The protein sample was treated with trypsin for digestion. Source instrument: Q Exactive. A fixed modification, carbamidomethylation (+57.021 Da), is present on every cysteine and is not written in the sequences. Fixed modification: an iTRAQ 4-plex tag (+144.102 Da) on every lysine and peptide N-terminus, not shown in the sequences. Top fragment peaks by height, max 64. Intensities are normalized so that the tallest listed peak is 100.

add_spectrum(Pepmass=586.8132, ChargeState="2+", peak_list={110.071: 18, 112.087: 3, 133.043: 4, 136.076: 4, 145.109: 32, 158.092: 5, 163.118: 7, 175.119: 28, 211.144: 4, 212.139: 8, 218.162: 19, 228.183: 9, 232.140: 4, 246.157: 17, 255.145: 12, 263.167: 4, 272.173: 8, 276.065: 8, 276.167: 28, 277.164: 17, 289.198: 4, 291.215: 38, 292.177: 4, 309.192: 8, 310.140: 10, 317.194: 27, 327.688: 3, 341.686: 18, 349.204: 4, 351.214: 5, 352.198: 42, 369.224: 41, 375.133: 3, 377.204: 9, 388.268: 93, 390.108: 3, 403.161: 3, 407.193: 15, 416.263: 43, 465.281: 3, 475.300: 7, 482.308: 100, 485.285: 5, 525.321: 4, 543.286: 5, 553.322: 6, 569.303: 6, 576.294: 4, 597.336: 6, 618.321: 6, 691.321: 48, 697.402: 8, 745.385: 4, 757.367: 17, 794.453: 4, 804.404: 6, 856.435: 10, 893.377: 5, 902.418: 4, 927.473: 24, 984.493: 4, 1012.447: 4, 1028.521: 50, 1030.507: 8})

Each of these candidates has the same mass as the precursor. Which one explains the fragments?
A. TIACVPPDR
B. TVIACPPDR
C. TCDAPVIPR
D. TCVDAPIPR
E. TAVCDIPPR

Answer: E, TAVCDIPPR. Count the b and y ions that match: 3 for A, 3 for B, 4 for C, 6 for D and 14 for E.

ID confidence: high, 99%
Fragment assignments: 112.087 R-NH3 immonium, 133.043 C(cam) immonium, 145.109 whole tag, 158.092 y_1-NH3, 175.119 y_1, 211.144 IP internal, 218.162 a_1, 246.157 b_1, 255.145 y_2-NH3, 272.173 y_2, 276.065 CD internal, 289.198 a_2, 317.194 b_2, 351.214 y_3-H2O, 352.198 y_3-NH3, 369.224 y_3, 375.133 VCD internal, 388.268 a_3, 416.263 b_3, 465.281 y_4-NH3, 482.308 y_4, 576.294 b_4, 597.336 y_5, 691.321 b_5, 757.367 y_6, 804.404 b_6, 856.435 y_7, 927.473 y_8